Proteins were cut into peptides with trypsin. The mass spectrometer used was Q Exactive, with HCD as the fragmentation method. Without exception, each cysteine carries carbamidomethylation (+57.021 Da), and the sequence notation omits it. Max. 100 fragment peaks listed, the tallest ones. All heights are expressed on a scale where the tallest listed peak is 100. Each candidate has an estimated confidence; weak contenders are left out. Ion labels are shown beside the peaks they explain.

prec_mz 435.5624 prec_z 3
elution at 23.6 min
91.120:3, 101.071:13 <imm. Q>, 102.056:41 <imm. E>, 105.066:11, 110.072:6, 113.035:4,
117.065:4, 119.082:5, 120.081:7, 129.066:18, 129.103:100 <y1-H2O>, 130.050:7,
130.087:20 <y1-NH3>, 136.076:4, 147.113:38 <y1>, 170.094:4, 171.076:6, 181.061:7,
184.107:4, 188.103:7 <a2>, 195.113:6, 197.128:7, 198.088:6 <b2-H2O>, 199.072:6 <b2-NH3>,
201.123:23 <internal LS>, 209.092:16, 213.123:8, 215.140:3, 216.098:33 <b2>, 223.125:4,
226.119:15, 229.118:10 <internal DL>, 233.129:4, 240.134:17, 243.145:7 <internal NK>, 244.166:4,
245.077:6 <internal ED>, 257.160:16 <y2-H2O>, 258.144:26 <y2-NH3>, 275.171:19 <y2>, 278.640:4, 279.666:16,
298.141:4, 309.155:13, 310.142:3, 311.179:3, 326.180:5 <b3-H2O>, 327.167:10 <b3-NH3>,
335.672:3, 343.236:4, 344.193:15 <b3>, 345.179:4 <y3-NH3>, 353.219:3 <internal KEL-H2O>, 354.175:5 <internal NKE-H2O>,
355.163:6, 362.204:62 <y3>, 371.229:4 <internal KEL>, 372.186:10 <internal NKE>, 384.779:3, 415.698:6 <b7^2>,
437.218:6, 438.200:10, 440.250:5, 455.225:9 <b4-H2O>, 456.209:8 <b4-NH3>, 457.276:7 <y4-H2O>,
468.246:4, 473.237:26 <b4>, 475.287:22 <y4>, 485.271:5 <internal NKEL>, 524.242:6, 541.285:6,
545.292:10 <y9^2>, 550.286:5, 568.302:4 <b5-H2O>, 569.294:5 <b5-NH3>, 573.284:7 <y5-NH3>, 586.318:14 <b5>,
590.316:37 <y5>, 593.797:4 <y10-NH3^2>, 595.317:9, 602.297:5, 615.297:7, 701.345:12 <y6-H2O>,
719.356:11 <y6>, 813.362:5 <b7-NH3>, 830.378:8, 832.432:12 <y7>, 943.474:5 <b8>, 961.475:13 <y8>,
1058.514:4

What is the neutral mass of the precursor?
Using (m/z − 1.00728) × 3, the mass is 1303.665 Da.

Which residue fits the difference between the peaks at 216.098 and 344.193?
Observed difference: 128.095. Matching residue: lysine (K). Residue mass: 128.095.

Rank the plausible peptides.
1) TNKELEDLSQK: 99%